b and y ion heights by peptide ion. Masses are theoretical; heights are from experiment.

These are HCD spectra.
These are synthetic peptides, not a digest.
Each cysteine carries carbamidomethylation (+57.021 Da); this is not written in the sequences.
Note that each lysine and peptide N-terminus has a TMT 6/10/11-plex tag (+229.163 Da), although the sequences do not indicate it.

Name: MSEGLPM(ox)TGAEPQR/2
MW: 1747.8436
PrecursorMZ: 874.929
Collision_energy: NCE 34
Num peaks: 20
175.119 330 y(1)
303.178 10 y(2)
361.211 460 b(1)
400.230 949 y(3)
448.243 210 b(2)
501.737 20 y(9)^2+
529.273 50 y(4)
577.285 400 b(3)
600.310 30 y(5)
634.307 460 b(4)
657.331 310 y(6)
747.391 999 b(5)
758.379 120 y(7)
844.444 50 b(6)
991.479 20 b(7)
1002.467 190 y(9)
1172.573 60 y(11)
1220.585 30 b(10)
1349.628 70 b(11)
1388.647 40 y(13)

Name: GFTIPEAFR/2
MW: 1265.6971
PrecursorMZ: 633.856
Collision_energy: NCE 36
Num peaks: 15
175.119 500 y(1)
287.192 150 b(1)
322.187 60 y(2)
393.224 549 y(3)
434.260 190 b(2)
522.267 10 y(4)
535.308 649 b(3)
619.320 340 y(5)
648.392 999 b(4)
732.404 120 y(6)
833.452 170 y(7)
874.487 460 b(6)
945.524 270 b(7)
980.520 110 y(8)
1092.593 110 b(8)

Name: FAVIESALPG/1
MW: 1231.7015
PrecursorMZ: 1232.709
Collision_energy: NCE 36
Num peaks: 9
173.092 40 y(2)
377.239 360 b(1)
448.276 859 b(2)
547.344 999 b(3)
660.428 420 b(4)
789.471 559 b(5)
876.503 599 b(6)
947.540 230 b(7)
1060.624 50 b(8)

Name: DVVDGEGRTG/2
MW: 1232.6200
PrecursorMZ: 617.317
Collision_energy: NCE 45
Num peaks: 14
177.087 200 y(2)
333.188 50 y(3)
345.197 809 b(1)
390.210 450 y(4)
444.266 420 b(2)
529.277 50 b(8)^2+
543.334 330 b(3)
576.274 999 y(6)
658.361 470 b(4)
691.301 60 y(7)
715.382 180 b(5)
844.425 90 b(6)
889.437 180 y(9)
901.446 70 b(7)

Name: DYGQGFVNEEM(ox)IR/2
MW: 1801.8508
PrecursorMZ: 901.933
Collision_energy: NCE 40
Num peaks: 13
175.119 599 y(1)
288.203 190 y(2)
345.197 999 b(1)
508.260 200 b(2)
564.281 30 y(4)
565.282 210 b(3)
693.341 220 b(4)
750.362 360 b(5)
897.430 320 b(6)
996.499 130 b(7)
1110.525 90 y(9)
1239.584 60 b(9)
1368.627 50 b(10)

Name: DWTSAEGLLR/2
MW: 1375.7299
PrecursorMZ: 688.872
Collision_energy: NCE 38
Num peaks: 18
175.119 999 y(1)
288.203 90 y(2)
345.197 889 b(1)
401.287 20 y(3)
458.309 629 y(4)
531.276 200 b(2)
587.351 50 y(5)
632.324 190 b(3)
658.388 80 y(6)
719.356 200 b(4)
745.420 160 y(7)
790.393 240 b(5)
846.468 180 y(8)
919.436 230 b(6)
976.457 519 b(7)
1032.547 509 y(9)
1089.541 240 b(8)
1202.625 90 b(9)